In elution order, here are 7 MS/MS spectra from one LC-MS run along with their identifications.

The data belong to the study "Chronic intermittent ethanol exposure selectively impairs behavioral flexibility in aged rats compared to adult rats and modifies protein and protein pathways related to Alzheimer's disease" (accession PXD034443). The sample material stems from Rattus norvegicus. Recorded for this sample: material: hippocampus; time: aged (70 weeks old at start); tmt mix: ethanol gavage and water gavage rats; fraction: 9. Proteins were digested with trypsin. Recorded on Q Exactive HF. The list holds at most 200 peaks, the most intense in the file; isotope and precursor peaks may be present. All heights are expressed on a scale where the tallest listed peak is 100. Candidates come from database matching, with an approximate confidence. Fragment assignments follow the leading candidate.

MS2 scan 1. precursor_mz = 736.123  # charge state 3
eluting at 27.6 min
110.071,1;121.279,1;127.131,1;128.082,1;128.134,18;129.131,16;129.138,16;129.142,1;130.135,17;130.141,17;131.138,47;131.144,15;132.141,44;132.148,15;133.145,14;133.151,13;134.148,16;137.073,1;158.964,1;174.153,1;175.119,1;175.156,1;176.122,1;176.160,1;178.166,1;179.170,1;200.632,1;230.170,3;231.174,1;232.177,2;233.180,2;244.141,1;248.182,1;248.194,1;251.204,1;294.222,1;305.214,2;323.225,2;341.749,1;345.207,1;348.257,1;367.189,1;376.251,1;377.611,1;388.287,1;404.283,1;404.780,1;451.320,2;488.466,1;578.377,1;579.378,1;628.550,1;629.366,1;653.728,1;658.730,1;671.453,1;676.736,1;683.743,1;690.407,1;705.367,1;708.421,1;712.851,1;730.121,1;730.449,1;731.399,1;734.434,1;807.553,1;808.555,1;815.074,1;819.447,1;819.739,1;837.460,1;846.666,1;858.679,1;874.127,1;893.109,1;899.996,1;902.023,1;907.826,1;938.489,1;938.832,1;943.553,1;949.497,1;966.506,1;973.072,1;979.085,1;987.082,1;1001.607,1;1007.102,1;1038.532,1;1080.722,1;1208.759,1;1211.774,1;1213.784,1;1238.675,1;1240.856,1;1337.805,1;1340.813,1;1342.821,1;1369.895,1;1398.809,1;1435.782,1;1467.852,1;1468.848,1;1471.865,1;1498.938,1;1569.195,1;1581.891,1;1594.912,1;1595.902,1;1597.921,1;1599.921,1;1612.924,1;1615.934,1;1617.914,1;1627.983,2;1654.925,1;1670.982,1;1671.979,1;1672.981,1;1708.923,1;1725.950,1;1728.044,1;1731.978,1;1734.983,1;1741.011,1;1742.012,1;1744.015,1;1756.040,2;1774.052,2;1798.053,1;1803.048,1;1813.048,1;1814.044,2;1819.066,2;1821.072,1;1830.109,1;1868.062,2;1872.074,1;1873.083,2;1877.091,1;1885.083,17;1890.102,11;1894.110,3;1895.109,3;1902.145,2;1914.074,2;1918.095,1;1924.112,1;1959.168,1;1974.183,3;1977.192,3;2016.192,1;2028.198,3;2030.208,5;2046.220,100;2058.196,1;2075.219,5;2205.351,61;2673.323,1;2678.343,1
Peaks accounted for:
451.320  y1 +K[TMTpro]
579.378  y2 +Q
708.421  y3 +E
837.460  y4 +E
966.506  y5 +E
1398.809  y6 +K[TMTpro]
376.251  b1 +[TMTpro]-A
808.555  b2 +K[TMTpro]
404.780  b2(2+)
1240.856  b3 +K[TMTpro]
1369.895  b4 +E
1498.938  b5 +E
1627.983  b6 +E
1756.040  b7 +Q
690.407  y3-18
819.447  y4-18
348.257  a1
1728.044  a7
730.121  parent-18(3+)
305.214  cleaved tag
127.131  reporter
128.134  reporter
129.131  reporter
129.138  reporter
129.142  reporter
130.135  reporter
130.141  reporter
131.138  reporter
131.144  reporter
132.141  reporter
132.148  reporter
133.145  reporter
133.151  reporter
134.148  reporter
730.449  parent-18(3+)+i
Candidate: [TMTpro]-AK[TMTpro]K[TMTpro]EEEQK[TMTpro] - 0.90
Modified residues: a TMTpro tag on the N-terminus, a TMTpro tag on K2, a TMTpro tag on K3 and a TMTpro tag on K8; Source protein: DNA topoisomerase 1 (Top1, Q9WUL0)

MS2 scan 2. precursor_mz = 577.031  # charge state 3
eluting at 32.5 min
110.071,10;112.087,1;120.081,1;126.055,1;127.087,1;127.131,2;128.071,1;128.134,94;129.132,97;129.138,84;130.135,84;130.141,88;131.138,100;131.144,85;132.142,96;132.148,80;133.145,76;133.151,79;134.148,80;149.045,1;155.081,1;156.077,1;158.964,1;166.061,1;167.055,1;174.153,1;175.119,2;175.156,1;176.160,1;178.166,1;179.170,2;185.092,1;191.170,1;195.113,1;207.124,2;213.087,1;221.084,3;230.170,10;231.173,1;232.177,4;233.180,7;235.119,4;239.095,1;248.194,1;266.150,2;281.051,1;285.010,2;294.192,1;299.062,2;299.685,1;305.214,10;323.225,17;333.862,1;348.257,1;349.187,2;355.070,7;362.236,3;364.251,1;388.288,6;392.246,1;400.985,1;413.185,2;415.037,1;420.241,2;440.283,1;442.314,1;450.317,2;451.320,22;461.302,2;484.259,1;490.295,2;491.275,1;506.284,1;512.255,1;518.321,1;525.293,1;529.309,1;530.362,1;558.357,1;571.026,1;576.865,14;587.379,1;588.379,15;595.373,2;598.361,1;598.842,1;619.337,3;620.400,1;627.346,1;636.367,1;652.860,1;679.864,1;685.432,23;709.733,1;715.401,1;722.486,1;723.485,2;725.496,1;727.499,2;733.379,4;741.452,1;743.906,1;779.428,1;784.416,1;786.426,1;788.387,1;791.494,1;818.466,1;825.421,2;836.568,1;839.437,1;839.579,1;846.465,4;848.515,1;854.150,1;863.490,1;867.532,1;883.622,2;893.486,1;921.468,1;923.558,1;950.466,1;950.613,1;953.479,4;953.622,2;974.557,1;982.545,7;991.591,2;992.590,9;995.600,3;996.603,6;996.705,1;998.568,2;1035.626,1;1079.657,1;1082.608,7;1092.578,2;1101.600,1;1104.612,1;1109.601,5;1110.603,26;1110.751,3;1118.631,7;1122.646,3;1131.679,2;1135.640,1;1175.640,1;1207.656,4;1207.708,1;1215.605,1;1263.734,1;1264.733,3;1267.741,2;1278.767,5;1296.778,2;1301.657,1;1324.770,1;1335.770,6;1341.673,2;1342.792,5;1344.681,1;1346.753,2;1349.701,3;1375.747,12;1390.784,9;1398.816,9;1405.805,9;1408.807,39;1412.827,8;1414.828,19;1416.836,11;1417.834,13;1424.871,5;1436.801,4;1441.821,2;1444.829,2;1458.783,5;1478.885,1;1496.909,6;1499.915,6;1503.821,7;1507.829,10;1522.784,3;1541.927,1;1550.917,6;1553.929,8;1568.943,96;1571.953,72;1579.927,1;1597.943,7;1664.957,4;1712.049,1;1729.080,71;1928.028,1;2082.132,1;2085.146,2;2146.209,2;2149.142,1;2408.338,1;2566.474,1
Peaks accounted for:
451.320  y1 +K[TMTpro]
883.622  y2 +K[TMTpro]
442.314  y2(2+)
996.705  y3 +L
1110.751  y4 +N
620.400  y5(2+) +E
362.236  b1 +[TMTpro]-G
490.295  b2 +Q
619.337  b3 +E
733.379  b4 +N
846.465  b5 +L
1278.767  b6 +K[TMTpro]
818.466  a5
571.026  parent-18(3+)
1729.080  parent
305.214  cleaved tag
127.131  reporter
128.134  reporter
129.132  reporter
129.138  reporter
130.135  reporter
130.141  reporter
131.138  reporter
131.144  reporter
132.142  reporter
132.148  reporter
133.145  reporter
133.151  reporter
134.148  reporter
Candidate: [TMTpro]-GQENLK[TMTpro]K[TMTpro] - 0.90
Modified residues: a TMTpro tag on the N-terminus, a TMTpro tag on K6 and a TMTpro tag on K7

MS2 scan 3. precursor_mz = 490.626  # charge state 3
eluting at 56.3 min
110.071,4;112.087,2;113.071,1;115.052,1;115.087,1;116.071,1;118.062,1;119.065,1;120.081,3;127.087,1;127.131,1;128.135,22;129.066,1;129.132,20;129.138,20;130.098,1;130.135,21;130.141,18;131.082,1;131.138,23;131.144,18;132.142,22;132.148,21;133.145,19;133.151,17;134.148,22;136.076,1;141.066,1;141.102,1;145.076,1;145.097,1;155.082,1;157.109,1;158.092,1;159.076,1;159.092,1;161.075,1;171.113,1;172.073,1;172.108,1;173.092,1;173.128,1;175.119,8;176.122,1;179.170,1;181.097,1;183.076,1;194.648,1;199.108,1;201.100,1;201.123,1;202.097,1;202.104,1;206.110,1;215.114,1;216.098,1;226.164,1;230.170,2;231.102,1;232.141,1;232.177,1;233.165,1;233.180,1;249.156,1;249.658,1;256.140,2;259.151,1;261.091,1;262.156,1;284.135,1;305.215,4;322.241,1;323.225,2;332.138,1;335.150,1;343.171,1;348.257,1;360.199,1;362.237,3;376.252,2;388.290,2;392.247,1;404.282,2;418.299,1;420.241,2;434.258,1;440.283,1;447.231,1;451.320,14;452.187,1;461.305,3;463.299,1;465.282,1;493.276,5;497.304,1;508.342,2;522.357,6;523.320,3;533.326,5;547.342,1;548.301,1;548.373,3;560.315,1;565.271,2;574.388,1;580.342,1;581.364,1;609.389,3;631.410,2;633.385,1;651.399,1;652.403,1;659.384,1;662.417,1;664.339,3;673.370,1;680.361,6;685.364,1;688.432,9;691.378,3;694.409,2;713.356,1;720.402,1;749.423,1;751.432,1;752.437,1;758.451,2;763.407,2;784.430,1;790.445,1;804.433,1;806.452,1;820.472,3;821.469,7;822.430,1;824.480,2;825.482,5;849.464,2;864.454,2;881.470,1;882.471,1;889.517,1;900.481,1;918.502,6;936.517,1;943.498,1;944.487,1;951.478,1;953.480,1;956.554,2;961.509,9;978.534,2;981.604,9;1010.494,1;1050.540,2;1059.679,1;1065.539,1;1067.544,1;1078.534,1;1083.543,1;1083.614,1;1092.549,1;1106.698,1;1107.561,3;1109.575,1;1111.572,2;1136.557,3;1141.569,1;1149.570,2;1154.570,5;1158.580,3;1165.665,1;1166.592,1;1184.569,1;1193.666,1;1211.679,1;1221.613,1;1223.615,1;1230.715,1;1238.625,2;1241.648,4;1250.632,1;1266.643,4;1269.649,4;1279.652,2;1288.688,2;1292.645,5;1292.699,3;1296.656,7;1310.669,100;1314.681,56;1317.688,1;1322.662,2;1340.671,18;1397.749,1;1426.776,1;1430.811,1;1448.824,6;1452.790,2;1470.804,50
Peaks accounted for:
451.320  y1 +K[TMTpro]
226.164  y1(2+)
522.357  y2 +A
651.399  y3 +E
404.282  b1 +[TMTpro]-V
461.305  b2 +G
574.388  b3 +L
631.410  b4 +G
688.432  b5 +G
633.385  y3-18
822.430  y5-17
305.215  cleaved tag
127.131  reporter
128.135  reporter
129.132  reporter
129.138  reporter
130.135  reporter
130.141  reporter
131.138  reporter
131.144  reporter
132.142  reporter
132.148  reporter
133.145  reporter
133.151  reporter
134.148  reporter
Candidate: [TMTpro]-VGLGGMEAK[TMTpro] - 0.90
Modified residues: a TMTpro tag on the N-terminus and a TMTpro tag on K9; Source protein: Delta-1-pyrroline-5-carboxylate synthase (Aldh18a1, A0A8I6AAN3)

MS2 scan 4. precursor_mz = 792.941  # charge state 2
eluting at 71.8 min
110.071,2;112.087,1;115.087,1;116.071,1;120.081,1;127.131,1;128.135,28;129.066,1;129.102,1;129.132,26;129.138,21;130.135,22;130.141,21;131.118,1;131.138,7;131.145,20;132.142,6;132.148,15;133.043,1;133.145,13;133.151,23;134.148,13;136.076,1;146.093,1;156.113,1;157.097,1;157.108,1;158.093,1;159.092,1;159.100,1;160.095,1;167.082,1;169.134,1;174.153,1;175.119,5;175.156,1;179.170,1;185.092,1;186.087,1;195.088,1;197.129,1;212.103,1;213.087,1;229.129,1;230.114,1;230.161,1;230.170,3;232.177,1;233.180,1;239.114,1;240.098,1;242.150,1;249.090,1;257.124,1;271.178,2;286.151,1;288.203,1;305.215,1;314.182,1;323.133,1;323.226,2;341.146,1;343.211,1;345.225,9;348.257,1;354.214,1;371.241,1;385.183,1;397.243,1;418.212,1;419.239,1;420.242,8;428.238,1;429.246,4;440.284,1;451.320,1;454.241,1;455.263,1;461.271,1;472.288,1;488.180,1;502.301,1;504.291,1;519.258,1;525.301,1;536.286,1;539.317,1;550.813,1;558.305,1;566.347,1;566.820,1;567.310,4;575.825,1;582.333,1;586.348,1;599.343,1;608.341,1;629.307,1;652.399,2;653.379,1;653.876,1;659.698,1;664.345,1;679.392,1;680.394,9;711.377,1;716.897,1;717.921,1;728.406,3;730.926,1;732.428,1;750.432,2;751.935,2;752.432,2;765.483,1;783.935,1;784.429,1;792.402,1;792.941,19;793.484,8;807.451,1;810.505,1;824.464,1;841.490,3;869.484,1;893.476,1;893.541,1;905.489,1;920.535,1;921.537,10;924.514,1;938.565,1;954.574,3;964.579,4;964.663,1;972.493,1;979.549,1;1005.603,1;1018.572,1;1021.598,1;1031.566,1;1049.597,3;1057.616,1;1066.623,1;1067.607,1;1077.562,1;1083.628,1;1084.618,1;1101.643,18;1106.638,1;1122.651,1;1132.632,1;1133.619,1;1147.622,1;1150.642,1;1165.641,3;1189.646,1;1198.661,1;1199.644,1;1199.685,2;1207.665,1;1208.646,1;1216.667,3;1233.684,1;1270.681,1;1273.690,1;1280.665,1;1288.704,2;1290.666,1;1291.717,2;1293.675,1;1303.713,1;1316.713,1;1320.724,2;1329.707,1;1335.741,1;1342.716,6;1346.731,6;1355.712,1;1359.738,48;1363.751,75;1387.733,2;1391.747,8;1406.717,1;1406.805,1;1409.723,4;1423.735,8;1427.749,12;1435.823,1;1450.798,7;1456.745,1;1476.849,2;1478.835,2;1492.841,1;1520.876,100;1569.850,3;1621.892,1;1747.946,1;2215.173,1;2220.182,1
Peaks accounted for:
175.119  y1 +R
288.203  y2 +L
536.286  y4 +TM[Oxidation]
664.345  y5 +Q
905.489  y7 +LQ
1018.572  y8 +L
1165.641  y9 +F
420.242  b1 +[TMTpro]-D
567.310  b2 +F
680.394  b3 +L
921.537  b5 +LQ
1049.597  b6 +Q
1150.642  b7 +T
157.108  y1-18
158.093  y1-17
271.178  y2-17
371.241  y3-64
418.212  y3-17
472.288  y4-64
519.258  y4-17
728.406  y6-64
841.490  y7-64
954.574  y8-64
1101.643  y9-64
1147.622  y9-18
1132.632  b7-18
1133.619  b7-17
1233.684  b8-64
539.317  a2
652.399  a3
893.541  a5
1021.598  a6
1122.651  a7
783.935  parent-18(2+)
792.941  parent(2+)
112.087  imm R-17
120.081  imm F
305.215  cleaved tag
127.131  reporter
128.135  reporter
129.132  reporter
129.138  reporter
130.135  reporter
130.141  reporter
131.138  reporter
131.145  reporter
132.142  reporter
132.148  reporter
133.145  reporter
133.151  reporter
134.148  reporter
Candidate: [TMTpro]-DFLLQQTM[Oxidation]LR - 0.90
Modified residues: a TMTpro tag on the N-terminus and oxidation on M8; Source protein: Lactoylglutathione lyase (Glo1, Q6P7Q4)

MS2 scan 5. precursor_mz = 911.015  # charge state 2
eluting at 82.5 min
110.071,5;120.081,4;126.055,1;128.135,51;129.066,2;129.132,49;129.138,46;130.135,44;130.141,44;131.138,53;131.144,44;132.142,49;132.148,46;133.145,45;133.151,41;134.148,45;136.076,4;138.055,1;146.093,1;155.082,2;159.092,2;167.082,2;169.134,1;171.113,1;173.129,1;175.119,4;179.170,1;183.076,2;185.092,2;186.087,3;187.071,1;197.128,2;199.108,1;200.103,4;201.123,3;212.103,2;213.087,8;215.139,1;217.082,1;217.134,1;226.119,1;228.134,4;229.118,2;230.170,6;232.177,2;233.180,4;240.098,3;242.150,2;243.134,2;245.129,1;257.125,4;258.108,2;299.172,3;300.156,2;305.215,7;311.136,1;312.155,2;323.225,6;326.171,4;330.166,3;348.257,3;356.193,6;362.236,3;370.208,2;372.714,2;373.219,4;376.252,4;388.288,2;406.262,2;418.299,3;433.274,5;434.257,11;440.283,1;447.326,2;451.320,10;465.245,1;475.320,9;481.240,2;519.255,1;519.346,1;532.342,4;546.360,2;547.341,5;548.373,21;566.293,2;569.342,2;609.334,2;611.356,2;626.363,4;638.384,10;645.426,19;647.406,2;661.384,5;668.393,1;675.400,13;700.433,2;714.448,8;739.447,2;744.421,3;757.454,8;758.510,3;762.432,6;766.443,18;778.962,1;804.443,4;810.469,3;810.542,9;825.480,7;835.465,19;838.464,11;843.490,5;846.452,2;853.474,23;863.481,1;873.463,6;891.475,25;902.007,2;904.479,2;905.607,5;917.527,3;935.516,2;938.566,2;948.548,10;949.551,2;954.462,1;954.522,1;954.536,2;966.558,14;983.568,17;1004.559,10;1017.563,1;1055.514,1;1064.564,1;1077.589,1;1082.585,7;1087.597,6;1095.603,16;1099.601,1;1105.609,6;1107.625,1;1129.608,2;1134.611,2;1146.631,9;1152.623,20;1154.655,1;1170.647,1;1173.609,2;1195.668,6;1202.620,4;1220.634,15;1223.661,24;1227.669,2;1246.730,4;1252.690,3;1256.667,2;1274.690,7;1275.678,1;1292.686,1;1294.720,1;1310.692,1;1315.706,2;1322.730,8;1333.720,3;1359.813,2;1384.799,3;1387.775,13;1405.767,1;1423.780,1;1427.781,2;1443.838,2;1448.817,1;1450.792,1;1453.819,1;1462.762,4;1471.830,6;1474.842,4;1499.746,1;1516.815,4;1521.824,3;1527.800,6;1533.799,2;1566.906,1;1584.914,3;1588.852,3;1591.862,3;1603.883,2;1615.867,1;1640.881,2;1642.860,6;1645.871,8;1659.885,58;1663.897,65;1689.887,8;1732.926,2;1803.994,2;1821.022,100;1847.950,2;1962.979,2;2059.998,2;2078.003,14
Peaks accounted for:
175.119  y1 +R
373.219  y3 +PT
569.342  y5 +PV
626.363  y6 +G
739.447  y7 +L
983.568  y9 +PF
1146.631  y10 +Y
1274.690  y11 +Q
1387.775  y12 +I
434.257  b1 +[TMTpro]-E
547.341  b2 +I
675.400  b3 +Q
838.464  b4 +Y
935.516  b5 +P
1082.585  b6 +F
1195.668  b7 +L
1252.690  b8 +G
1448.817  b10 +PV
356.193  y3-17
609.334  y6-17
1129.608  y10-17
406.262  a1
519.346  a2
647.406  a3
810.469  a4
902.007  parent-18(2+)
1821.022  parent
120.081  imm F
136.076  imm Y
305.215  cleaved tag
128.135  reporter
129.132  reporter
129.138  reporter
130.135  reporter
130.141  reporter
131.138  reporter
131.144  reporter
132.142  reporter
132.148  reporter
133.145  reporter
133.151  reporter
134.148  reporter
Candidate: [TMTpro]-EIQYPFLGPVPTR - 0.99
Modified residues: a TMTpro tag on the N-terminus; Source protein: N-alpha-acetyltransferase 25, NatB auxiliary subunit (Naa25, Q6QI44)

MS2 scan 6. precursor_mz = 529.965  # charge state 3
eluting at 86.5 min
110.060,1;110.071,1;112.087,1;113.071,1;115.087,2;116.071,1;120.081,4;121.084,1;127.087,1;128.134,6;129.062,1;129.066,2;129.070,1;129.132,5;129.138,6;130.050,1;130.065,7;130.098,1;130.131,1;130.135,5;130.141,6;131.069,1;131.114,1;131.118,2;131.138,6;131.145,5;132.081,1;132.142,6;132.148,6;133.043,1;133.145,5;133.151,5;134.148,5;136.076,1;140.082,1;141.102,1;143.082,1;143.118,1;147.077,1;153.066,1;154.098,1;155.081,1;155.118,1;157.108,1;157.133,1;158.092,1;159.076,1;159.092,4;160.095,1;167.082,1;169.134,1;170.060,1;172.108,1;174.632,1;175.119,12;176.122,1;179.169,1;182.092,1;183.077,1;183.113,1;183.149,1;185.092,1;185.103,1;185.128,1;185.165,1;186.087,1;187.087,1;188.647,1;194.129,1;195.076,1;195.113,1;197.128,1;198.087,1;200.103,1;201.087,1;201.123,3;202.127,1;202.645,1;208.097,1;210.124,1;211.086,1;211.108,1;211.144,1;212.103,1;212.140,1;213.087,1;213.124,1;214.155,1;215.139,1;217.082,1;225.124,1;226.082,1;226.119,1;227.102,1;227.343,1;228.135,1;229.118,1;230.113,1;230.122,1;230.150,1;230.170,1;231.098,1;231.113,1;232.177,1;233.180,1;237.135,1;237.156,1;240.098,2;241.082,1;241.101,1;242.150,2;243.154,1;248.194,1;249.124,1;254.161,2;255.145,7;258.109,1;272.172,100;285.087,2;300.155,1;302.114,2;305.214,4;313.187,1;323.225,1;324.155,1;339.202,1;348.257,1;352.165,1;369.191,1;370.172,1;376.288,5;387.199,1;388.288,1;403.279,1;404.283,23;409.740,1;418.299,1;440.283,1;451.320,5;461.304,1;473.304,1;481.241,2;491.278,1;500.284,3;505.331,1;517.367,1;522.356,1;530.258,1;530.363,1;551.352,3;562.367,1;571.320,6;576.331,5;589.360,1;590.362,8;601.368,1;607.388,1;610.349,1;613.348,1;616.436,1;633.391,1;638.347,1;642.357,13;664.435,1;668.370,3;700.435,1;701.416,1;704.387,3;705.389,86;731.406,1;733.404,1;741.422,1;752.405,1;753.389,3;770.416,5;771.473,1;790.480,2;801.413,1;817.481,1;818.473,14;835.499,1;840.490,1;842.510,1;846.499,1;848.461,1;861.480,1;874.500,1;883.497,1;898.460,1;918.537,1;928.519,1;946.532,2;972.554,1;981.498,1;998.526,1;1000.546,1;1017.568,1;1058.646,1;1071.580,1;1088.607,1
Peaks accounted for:
175.119  y1 +R
272.172  y2 +P
387.199  y3 +D
500.284  y4 +L
571.320  y5 +A
642.357  y6 +A
770.416  y7 +Q
883.497  y8 +L
998.526  y9 +D
404.283  b1 +[TMTpro]-V
590.362  b2 +W
705.389  b3 +D
818.473  b4 +L
946.532  b5 +Q
1017.568  b6 +A
1088.607  b7 +A
157.108  y1-18
158.092  y1-17
254.161  y2-18
255.145  y2-17
369.191  y3-18
370.172  y3-17
752.405  y7-18
753.389  y7-17
981.498  y9-17
928.519  b5-18
1000.546  b6-17
1071.580  b7-17
376.288  a1
562.367  a2
790.480  a4
918.537  a5
115.087  internal AA-28
143.082  internal AA
157.133  internal AL-28
172.108  internal QA-28
185.092  internal DP-28
185.128  internal AL
200.103  internal QA
201.123  internal DL-28
213.087  internal DP
214.155  internal LQ-28
229.118  internal DL
242.150  internal LQ
300.155  internal ALD
302.114  internal WD
313.187  internal LQA
112.087  imm R-17
159.092  imm W
305.214  cleaved tag
128.134  reporter
129.132  reporter
129.138  reporter
130.131  reporter
130.135  reporter
130.141  reporter
131.138  reporter
131.145  reporter
132.142  reporter
132.148  reporter
133.145  reporter
133.151  reporter
134.148  reporter
160.095  imm W+i
176.122  y1+i
202.127  internal DL-28+i
230.122  internal DL+i
243.154  internal LQ+i
Candidate: [TMTpro]-VWDLQAALDPR - 0.99
Modified residues: a TMTpro tag on the N-terminus

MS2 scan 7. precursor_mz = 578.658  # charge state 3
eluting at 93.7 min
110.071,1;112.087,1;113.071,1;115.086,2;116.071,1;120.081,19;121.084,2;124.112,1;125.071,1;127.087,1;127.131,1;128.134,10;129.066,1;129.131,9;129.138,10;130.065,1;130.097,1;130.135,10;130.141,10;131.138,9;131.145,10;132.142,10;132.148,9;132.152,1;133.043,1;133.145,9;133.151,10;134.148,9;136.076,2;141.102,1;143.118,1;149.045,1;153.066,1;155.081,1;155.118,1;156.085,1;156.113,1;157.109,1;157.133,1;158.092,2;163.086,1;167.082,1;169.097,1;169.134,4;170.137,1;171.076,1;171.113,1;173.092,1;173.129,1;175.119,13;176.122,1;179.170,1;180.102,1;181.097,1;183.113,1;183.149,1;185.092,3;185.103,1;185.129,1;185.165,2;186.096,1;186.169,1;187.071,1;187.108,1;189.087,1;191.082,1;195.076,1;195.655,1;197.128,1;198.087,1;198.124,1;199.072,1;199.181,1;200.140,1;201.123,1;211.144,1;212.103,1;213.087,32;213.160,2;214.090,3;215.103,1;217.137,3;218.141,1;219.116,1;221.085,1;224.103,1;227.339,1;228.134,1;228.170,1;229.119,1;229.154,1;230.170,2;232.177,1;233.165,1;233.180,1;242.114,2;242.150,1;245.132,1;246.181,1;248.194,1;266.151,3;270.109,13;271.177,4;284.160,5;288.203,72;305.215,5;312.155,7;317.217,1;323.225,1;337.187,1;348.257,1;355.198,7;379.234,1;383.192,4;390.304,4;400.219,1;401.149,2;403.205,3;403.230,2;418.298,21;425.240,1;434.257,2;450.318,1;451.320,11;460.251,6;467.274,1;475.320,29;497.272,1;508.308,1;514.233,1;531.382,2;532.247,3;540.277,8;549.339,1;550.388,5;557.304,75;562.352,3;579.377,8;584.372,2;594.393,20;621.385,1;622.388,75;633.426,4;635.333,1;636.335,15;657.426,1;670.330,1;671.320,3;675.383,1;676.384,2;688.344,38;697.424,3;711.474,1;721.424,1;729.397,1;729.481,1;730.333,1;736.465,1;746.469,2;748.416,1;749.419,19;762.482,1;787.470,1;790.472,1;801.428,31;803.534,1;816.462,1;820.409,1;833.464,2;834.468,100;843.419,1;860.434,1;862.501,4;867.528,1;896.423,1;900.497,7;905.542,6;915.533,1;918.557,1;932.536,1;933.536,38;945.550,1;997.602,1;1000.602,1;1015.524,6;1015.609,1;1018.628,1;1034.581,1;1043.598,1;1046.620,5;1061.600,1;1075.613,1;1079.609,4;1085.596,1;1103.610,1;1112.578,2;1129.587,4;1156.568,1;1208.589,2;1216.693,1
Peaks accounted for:
175.119  y1 +R
288.203  y2 +I
403.230  y3 +D
460.251  y4 +G
557.304  y5 +P
688.344  y6 +M
801.428  y7 +I
900.497  y8 +V
1015.524  y9 +D
1112.578  y10 +P
418.298  b1 +[TMTpro]-L
475.320  b2 +G
622.388  b3 +F
834.468  b5 +PD
933.536  b6 +V
1046.620  b7 +I
157.109  y1-18
158.092  y1-17
271.177  y2-17
540.277  y5-17
670.330  y6-18
671.320  y6-17
816.462  b5-18
915.533  b6-18
390.304  a1
594.393  a3
905.542  a6
1018.628  a7
127.087  internal PG-28
155.081  internal PG
185.092  internal PD-28
185.165  internal VI-28
187.108  internal DV-28
201.123  internal DI-28
213.087  internal PD
213.160  internal VI
215.103  internal DV
217.137  internal IM-28
229.119  internal DI
245.132  internal IM
270.109  internal PGD
312.155  internal PDV
383.192  internal PGDI
401.149  internal MPGD
425.240  internal PDVI
112.087  imm R-17
120.081  imm F
305.215  cleaved tag
127.131  reporter
128.134  reporter
129.131  reporter
129.138  reporter
130.135  reporter
130.141  reporter
131.138  reporter
131.145  reporter
132.142  reporter
132.148  reporter
132.152  reporter
133.145  reporter
133.151  reporter
134.148  reporter
121.084  imm F+i
156.085  internal PG+i
176.122  y1+i
186.169  internal VI-28+i
214.090  internal PD+i
218.141  internal IM-28+i
Candidate: [TMTpro]-LGFPDVIMPGDIR - 0.99
Modified residues: a TMTpro tag on the N-terminus